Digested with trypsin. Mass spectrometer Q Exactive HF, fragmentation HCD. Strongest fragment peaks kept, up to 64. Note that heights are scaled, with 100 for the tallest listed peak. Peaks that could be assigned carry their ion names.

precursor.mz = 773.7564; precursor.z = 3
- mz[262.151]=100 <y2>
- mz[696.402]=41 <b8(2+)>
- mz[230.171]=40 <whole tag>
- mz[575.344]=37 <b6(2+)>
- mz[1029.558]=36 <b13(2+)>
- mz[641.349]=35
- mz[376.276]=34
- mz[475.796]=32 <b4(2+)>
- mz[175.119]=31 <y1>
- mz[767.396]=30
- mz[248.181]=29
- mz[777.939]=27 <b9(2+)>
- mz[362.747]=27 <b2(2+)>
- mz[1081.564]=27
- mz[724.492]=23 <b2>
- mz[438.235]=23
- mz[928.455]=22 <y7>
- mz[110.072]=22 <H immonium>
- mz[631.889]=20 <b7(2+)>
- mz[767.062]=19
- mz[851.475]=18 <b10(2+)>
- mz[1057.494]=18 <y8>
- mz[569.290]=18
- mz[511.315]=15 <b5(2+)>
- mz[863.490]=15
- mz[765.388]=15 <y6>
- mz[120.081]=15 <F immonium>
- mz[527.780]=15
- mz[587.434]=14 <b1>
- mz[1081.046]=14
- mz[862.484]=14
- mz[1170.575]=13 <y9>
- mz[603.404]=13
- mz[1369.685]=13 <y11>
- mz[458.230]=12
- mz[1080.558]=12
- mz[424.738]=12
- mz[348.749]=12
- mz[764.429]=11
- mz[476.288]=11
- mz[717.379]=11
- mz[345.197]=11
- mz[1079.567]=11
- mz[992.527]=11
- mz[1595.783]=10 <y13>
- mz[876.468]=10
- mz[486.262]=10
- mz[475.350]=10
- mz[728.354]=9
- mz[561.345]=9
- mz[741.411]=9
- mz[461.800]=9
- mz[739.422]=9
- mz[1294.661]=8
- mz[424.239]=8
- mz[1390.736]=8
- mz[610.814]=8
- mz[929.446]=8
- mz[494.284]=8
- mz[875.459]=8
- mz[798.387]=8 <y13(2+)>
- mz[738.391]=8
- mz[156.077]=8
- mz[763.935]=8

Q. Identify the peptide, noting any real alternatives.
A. (+229.16)-K(+229.16)HPEAQLEYFIQDSR, 0.99
Likely co-fragmented peptide: (+229.16)-TYFPHFNTSEGSDQVK(+229.16), charge 3, m/z 772.40; its peaks: y1 (376.28), b2 (494.28), y3 (603.40), b3 (641.35), y6 (862.48), b5 (875.46)